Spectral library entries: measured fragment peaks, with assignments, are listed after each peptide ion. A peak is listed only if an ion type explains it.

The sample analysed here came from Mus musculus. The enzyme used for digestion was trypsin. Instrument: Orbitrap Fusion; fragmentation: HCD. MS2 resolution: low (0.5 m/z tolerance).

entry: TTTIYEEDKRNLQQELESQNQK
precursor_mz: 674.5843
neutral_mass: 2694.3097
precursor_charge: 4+
mz: [129.13, 136.04, 175.10, 203.11, 258.12, 286.13, 389.27, 517.41, 604.33, 733.37, 734.33, 760.58, 798.23, 831.72, 846.44, 929.82, 975.50, 1140.40]
intensity: [67.2, 29.5, 98.5, 57.2, 23.0, 38.2, 21.8, 23.2, 63.5, 100.0, 30.8, 88.2, 77.5, 81.5, 62.5, 26.9, 25.3, 59.0]
assignment: ["y1-H2O", "imm Y", "a2", "b2", "y2-NH3", "b3-H2O", "y3", "y4", "y5", "y6", "y6 iso1", "y18 3+", "y19 3+", "y20 3+", "y7", "y15 2+", "y8", "y18 2+"]
Confidence: secure

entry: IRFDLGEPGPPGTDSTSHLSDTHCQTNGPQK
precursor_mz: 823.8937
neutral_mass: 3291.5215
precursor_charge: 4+
mz: [129.10, 416.18, 506.85, 532.35, 557.30, 645.39, 770.21, 831.50, 832.48, 978.59, 985.53, 986.55, 1029.05, 1057.71, 1097.27, 1106.17, 1154.79, 1183.52, 1231.90]
intensity: [8.2, 6.4, 7.6, 8.7, 10.0, 11.0, 100.0, 72.2, 34.5, 9.2, 63.4, 30.9, 11.5, 20.4, 16.8, 85.5, 21.2, 16.4, 6.6]
assignment: ["y1-H2O", "b7 2+", "y9 2+", "b4", "y10 2+", "b5", "y22 3+ or b15 2+", "b7", "b7 iso1", "y18 2+", "b9", "b9 iso1", "y19 2+", "y20 2+", "y21-H2O 2+", "y21 2+", "y22 2+", "y23 2+", "y24 2+"]
Confidence: probable

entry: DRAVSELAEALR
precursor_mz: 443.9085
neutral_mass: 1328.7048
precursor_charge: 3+
mz: [157.18, 175.18, 271.23, 272.15, 288.25, 326.20, 342.33, 343.27, 359.30, 360.24, 414.34, 470.34, 488.35, 489.36, 511.35, 529.36, 559.40, 560.34, 640.35, 641.37, 658.34, 659.31, 672.43, 771.44, 772.44, 842.47, 843.46]
intensity: [6.5, 25.1, 7.9, 9.9, 9.2, 3.9, 5.1, 6.6, 38.3, 9.5, 6.8, 8.6, 58.4, 17.5, 13.0, 16.1, 74.8, 26.8, 8.4, 9.5, 100.0, 41.4, 14.8, 23.1, 12.8, 5.8, 3.4]
assignment: ["y1-H2O", "y1", "y2-NH3", "b2", "y2", "b3-NH3", "y3-NH3", "b3", "y3", "y3 iso1", "a4", "y4-H2O", "y4", "y4 iso1", "b5-H2O", "b5", "y5", "y5 iso1", "b6-H2O", "b6-NH3", "b6", "b6 iso1", "y6", "b7", "b7 iso1", "b8", "b8 iso1"]
Confidence: secure